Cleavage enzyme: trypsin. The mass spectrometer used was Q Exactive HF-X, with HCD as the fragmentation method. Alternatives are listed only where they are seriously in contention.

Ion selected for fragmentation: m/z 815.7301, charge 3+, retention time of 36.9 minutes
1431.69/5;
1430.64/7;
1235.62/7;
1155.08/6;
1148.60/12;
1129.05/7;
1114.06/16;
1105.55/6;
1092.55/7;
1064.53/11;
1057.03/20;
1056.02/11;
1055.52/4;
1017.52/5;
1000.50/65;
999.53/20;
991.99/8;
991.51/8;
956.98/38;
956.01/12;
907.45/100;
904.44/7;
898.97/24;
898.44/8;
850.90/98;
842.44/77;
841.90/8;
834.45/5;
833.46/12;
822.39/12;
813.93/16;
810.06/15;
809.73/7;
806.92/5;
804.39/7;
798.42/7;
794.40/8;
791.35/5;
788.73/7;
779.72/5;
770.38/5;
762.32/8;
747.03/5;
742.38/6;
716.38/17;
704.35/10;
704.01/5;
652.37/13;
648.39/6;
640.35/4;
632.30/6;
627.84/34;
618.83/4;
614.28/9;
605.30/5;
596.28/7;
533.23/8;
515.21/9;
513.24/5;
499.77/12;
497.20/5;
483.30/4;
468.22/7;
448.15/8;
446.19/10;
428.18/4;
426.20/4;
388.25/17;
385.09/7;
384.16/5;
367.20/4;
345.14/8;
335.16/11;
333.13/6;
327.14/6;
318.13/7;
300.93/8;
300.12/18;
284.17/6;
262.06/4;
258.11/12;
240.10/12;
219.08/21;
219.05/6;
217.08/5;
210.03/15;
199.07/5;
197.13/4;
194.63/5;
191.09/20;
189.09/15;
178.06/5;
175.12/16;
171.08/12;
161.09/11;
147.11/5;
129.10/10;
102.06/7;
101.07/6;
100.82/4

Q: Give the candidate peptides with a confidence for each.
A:
1. TSEQSVIGC(+57.02)NDHTLVTEADGRR (confidence 99%)

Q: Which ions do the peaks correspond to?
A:
- immonium Q, 101.07
- immonium E, 102.06
- a2, 161.09
- b2-H2O, 171.08
- y1, 175.12
- b2, 189.09
- y3++, 194.63
- internal SE-H2O, 199.07
- internal SE, 217.08
- internal EQ-H2O, 240.10
- internal EQ, 258.11
- b3-H2O, 300.12
- b3, 318.13
- internal SEQ-H2O, 327.14
- internal SEQ, 345.14
- y3, 388.25
- b4-H2O, 428.18
- b4, 446.19
- b5-H2O, 515.21
- b5, 533.23
- b6-H2O, 614.28
- y11-H2O++, 618.83
- y11++, 627.84
- b6, 632.30
- y13++, 742.38
- prec-H2O+++, 809.73
- prec-NH3+++, 810.06
- y14++, 822.39
- y15-H2O++, 841.90
- y15++, 850.90
- y16-H2O++, 898.44
- y16++, 907.45
- y17++, 956.98
- y18-NH3++, 991.99
- y9-NH3, 999.53
- y18++, 1000.50
- y19-H2O++, 1055.52
- y19-NH3++, 1056.02
- y19++, 1064.53
- y20++, 1129.05

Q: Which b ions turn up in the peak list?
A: b2, b3, b4, b5 and b6.

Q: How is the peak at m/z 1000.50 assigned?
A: The peak at m/z 1000.50 is assigned to y18++, which represents the last 18 residues (SVIGCNDHTLVTEADGRR), charge 2+.

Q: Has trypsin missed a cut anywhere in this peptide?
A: 1 missed: after R21.

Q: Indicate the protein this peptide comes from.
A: Nucleoside triphosphate/diphosphate phosphatase (CKN69_02010, A0A2R7ZYY0, Carnobacterium divergens), residues 33 to 54; the same sequence is also encoded elsewhere (other genes: 1).